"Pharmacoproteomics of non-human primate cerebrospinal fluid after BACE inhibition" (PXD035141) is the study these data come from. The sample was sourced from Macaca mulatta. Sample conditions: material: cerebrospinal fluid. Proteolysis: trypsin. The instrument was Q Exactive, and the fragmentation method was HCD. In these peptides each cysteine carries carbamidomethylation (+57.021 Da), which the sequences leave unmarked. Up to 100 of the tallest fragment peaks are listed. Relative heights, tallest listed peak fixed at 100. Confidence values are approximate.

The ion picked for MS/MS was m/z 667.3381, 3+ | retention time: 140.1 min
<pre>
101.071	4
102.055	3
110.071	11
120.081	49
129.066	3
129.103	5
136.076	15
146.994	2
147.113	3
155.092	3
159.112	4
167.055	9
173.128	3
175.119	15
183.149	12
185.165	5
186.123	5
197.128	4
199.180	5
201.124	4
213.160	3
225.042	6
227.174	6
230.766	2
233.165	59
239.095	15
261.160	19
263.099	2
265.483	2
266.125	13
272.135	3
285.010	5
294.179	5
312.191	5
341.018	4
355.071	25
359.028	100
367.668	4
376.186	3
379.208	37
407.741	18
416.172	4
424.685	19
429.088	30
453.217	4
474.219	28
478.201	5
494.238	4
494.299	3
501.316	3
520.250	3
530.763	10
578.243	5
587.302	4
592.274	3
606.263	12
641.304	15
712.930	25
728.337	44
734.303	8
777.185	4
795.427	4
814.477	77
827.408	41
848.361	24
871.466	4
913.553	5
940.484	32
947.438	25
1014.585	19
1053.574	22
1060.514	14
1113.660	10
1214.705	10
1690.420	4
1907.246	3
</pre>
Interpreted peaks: y1+ (175.119), y3+ (379.208), y4+ (494.238), y5+ (641.304), y6+ (728.337), y7+ (827.408), y8+ (940.484), y9+ (1053.574), b2+ (266.125), b4+ (478.201), b5+ (606.263), b6++ (367.668), b7+ (848.361), b7++ (424.685), b8+ (947.438), b8++ (474.219), b9+ (1060.514), b9++ (530.763), b10++ (587.302), b7-NH3++ (416.172), internal VL-CO (185.165), internal LL-CO (199.180), internal VL (213.160), internal LL (227.174), imm. Q (101.071), imm. H (110.071), imm. F (120.081)
Putative peptide: HQPDQQNVLLVSFDGFR
Confidence in the match: 99%
Molecular formula: C89H134N26O27
Monoisotopic mass: 1998.9912 Da
Cleavages seen: 13 of 16
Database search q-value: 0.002
Protein match: Ectonucleotide pyrophosphatase/phosphodiesterase family member 5 (ENPP5, G7MPH5)
Position in protein: 23-39
Order not shown by the fragments: H1-Q2, P3-D4, G15-F16